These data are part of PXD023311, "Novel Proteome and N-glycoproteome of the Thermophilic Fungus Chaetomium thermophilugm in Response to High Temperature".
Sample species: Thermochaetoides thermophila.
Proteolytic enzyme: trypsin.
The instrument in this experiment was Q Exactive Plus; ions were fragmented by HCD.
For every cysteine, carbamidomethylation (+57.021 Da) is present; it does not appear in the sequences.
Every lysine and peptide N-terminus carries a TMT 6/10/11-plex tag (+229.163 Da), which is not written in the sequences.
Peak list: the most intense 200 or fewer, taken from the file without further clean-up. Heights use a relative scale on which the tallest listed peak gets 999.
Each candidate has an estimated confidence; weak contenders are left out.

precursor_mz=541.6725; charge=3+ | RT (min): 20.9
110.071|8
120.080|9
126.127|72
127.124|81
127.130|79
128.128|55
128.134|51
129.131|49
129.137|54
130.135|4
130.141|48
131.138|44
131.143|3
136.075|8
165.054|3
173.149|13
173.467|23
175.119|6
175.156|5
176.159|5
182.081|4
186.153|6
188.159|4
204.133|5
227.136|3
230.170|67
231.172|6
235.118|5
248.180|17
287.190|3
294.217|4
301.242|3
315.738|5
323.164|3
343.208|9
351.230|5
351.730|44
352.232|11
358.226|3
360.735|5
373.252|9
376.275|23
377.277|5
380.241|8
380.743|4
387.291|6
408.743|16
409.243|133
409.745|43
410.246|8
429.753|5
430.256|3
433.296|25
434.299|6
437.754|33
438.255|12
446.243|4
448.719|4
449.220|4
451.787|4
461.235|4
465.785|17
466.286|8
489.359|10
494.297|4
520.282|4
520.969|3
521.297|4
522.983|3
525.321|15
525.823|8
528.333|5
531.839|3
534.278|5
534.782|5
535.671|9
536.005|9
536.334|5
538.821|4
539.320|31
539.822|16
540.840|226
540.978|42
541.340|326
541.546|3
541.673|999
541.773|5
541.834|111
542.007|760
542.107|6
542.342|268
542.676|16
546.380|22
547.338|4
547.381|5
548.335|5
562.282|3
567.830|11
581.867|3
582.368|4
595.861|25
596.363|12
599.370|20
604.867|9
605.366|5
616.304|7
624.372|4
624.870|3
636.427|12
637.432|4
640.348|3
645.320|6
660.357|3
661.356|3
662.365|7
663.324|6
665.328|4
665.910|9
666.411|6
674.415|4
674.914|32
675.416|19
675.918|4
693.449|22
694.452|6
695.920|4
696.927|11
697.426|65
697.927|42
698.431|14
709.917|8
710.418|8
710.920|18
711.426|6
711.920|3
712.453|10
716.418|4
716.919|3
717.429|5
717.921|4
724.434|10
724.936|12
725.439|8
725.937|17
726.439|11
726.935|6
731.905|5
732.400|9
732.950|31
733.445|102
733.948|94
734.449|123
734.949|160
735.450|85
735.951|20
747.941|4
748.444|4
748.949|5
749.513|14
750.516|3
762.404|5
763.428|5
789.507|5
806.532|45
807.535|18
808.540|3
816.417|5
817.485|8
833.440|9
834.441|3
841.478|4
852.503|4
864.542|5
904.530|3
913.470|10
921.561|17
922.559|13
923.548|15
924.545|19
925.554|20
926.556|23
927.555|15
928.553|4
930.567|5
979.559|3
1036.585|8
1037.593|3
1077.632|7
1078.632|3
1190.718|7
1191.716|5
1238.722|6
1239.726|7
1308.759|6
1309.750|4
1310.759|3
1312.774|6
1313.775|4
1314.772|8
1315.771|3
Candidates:
1. KEDVFGLK 0.85
Mods: only the fixed ones
Intensity explained: 51%
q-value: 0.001
From protein: Exonuclease V-like protein (CTHT_0036150, G0S7A4)
Position in protein: 265-272
Species: Chaetomium thermophilum
Observed mass: 1621.996 Da
Fragment assignments: 541.673 [parent(3+)] | 542.007 [parent(3+) M+1] | 542.342 [parent(3+) M+2] | 127.124 [tag reporter] | 127.130 [tag reporter] | 126.127 [tag reporter] | 230.170 [cleaved tag] | 128.128 [tag reporter] | 129.137 [tag reporter] | 128.134 [tag reporter] | 129.131 [tag reporter] | 130.141 [tag reporter] | 131.138 [tag reporter] | 539.320 [b5(2+)] | 376.275 [y1] | 546.380 [y3] | 693.449 [y4] | 465.785 [b4(2+)] | 539.822 [b5(2+) M+1] | 542.676 [parent(3+) M+3] | 567.830 [b6(2+)] | 489.359 [y2] | 536.005 [parent-H2O(3+) M+1] | 535.671 [parent-H2O(3+)] | 120.080 [Imm-F] | 466.286 [b4(2+) M+1] | 1036.585 [y7] | 1077.632 [b5] | 231.172 [cleaved tag M+1] | 694.452 [y4 M+1] | 377.277 [y1 M+1] | 930.567 [b4] | 547.381 [y3 M+1] | 130.135 [tag reporter] | 624.372 [b7(2+)] | 294.217 [b1(2+)] | 1078.632 [b5 M+1] | 1037.593 [y7 M+1] | 624.870 [b7(2+) M+1] | 131.143 [tag reporter]